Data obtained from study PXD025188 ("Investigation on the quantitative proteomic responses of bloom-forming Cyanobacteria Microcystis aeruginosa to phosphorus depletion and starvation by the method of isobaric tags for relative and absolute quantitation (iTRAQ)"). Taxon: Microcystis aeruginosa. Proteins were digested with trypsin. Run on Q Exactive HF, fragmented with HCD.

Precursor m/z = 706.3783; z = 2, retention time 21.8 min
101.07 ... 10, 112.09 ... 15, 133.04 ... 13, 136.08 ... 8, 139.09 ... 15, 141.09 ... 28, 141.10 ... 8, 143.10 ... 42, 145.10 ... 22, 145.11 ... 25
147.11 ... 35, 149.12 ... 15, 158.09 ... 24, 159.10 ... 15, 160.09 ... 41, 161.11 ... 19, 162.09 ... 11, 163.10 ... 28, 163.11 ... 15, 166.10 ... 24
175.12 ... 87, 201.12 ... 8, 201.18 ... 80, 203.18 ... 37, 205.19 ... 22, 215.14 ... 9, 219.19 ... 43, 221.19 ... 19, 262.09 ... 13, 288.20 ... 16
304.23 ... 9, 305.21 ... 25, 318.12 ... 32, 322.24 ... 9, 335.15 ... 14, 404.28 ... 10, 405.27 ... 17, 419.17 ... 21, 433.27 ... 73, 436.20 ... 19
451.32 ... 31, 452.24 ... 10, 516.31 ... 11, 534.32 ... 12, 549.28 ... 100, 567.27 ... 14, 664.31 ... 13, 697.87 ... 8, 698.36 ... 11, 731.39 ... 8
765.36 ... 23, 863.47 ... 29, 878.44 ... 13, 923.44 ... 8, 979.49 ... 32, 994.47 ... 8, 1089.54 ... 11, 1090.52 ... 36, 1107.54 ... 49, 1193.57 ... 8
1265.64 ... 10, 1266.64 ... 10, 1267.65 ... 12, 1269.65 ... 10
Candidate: (itraq8)-QTLTDITC(cam)R (99%)
Modifications: an iTRAQ 8-plex tag on the N-terminus and carbamidomethylation on C8; Molecular formula: C51[13C]7H102N17[15N]O20S; Theoretical neutral mass: 1410.7444 Da; Error: -1.6 ppm; Matched intensity: 40%; Backbone bonds with an ion: 8 of 8; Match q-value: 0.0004; Protein: UDP-N-acetylglucosamine 2-epimerase (non-hydrolyzing) (MAE_05870, B0JP98); Protein positions: 72-80; Taxon: Microcystis aeruginosa
Annotation:
| m/z | ion |
|---|---|
| 101.07 | imm Q |
| 112.09 | imm R-NH3 |
| 133.04 | imm C(cam) |
| 158.09 | y1-NH3 |
| 175.12 | y1 |
| 318.12 | y2-NH3 |
| 335.15 | y2 |
| 405.27 | a1 |
| 419.17 | y3-NH3 |
| 433.27 | b1 |
| 436.20 | y3 |
| 516.31 | b2-H2O |
| 534.32 | b2 |
| 549.28 | y4 |
| 664.31 | y5 |
| 697.87 | p-NH3++ |
| 698.36 | p-NH3++ M+1 |
| 765.36 | y6 |
| 863.47 | b5 |
| 878.44 | y7 |
| 979.49 | y8 |